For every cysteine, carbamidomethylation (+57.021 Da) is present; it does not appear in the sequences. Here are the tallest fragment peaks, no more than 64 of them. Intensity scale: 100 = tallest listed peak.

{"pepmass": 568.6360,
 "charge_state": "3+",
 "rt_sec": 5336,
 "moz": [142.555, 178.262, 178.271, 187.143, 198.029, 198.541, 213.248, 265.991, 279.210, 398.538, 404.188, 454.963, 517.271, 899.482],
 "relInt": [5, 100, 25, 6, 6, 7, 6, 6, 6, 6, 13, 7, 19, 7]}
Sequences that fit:
1. TLLQIFEDNLLNDR	low, 60%
Precursor neutral mass: 1702.886 Da
Peak labels: y4 = 517.271; y3 = 404.188; a2 = 187.143

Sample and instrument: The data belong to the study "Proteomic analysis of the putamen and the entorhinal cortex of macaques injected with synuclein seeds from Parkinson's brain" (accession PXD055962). Experimental condition: organism: Papio (baboon). Peptides were generated by digestion with trypsin. Data were collected with HCD fragmentation on Orbitrap Fusion Lumos.